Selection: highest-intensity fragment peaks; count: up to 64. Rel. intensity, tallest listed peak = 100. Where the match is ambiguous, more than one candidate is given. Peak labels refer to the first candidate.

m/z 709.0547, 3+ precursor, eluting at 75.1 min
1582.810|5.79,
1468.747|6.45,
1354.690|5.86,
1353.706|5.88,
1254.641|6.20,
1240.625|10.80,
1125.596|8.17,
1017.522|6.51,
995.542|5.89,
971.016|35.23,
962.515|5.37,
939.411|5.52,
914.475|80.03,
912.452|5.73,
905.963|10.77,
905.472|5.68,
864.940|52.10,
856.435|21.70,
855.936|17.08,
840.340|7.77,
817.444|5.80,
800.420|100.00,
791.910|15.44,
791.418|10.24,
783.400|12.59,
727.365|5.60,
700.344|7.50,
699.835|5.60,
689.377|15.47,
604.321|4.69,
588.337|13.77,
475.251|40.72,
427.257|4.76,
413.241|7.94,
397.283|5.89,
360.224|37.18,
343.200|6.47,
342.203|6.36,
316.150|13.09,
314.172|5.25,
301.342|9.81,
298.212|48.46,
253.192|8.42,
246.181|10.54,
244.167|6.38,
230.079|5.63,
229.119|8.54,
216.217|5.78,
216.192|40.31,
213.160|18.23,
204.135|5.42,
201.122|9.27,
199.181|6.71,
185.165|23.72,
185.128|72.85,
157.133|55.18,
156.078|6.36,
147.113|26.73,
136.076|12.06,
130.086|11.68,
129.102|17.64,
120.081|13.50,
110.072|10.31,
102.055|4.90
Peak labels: 147.11 y1 +K | 246.18 y2 +V | 360.22 y3 +N | 475.25 y4 +N(deam) | 588.34 y5 +L | 689.38 y6 +T | 817.44 y7 +Q | 1017.52 y9 +AE | 800.42 y14^2+ | 864.94 y15^2+ +E | 914.48 y16^2+ +V | 971.02 y17^2+ +I | 185.13 b2 +AL | 298.21 b3 +I | 397.28 b4 +V | 129.10 y1-H2O | 130.09 y1-NH3 | 343.20 y3-NH3 | 1582.81 y14-NH3 | 791.42 y14-H2O^2+ | 791.91 y14-NH3^2+ | 855.94 y15-H2O^2+ | 856.44 y15-NH3^2+ | 905.47 y16-H2O^2+ | 905.96 y16-NH3^2+ | 157.13 a2 | 185.17 int. IV-CO | 201.12 int. VE-CO | 213.16 int. IV | 229.12 int. VE | 230.08 int. N(deam)N | 314.17 int. ELA | 342.20 int. IVE | 102.06 Imm-E
Best hit: ALIVEPSRELAEQTLN(deam)NVK, 98%
PTMs: deamidation on N16; Formula: C92H157N25O32; Intensity explained: 76%; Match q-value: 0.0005; Source protein: ATP-dependent RNA helicase DDX1 (Ddx1, Q91VR5); Organism: Mus musculus

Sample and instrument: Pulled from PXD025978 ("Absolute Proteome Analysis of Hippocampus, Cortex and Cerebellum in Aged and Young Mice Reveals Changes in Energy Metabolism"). Sample from Mus musculus. Conditions of this sample: strain: C57BL/10J; extract: SDS lysate, MED FASP LysC and trypsin digest. Protein digestion was performed with trypsin. Mass spectrometer: Q Exactive HF. Fragmentation method: HCD.